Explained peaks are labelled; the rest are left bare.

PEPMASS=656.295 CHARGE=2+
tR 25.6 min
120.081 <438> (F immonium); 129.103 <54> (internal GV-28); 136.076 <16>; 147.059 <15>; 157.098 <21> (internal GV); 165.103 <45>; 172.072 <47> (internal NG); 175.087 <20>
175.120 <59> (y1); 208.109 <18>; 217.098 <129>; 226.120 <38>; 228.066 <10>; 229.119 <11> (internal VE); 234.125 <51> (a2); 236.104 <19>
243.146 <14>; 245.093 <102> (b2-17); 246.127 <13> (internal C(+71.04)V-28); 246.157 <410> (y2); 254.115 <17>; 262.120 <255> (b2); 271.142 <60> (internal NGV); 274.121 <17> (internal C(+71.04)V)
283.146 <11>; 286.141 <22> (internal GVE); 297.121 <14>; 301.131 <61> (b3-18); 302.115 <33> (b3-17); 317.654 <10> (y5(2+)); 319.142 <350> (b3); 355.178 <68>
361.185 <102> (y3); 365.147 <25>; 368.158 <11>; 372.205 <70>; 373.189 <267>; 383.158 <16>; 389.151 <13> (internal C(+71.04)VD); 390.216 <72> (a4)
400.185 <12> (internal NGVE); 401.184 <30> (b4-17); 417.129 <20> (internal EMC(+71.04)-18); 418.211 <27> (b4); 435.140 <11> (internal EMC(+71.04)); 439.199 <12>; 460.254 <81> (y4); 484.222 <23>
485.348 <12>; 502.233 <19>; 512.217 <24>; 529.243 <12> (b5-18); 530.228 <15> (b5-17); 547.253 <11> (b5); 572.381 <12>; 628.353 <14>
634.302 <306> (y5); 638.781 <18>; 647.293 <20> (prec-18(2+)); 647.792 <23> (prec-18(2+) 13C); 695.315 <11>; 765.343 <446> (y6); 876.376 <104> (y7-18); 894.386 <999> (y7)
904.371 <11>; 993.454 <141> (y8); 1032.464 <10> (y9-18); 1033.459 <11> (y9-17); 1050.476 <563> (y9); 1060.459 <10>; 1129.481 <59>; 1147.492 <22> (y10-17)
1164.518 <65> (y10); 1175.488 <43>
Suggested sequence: FNGVEMC(+71.04)VDAR - 0.90
Formula: C54H86N16O18S2
Intensity explained: 82%
Cleavages seen: 10 of 10
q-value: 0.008
Species: Homo sapiens
Neutral mass: 1310.575 Da

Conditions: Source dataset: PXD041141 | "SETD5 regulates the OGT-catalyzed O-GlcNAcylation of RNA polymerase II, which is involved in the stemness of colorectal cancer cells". organism=Homo sapiens. Recorded for this sample: strain: HEK293T; material: cells, anti-FLAG immunoprecipitate (SETD5 gel band); genotype: Flag-SETD5 and OGT overexpression; treatment: Thiamet-G (OGA inhibitor); extract: anti-FLAG immunoprecipitation, in-gel tryptic digest. Proteolytic enzyme: trypsin. Measured on Orbitrap Fusion Lumos (HCD).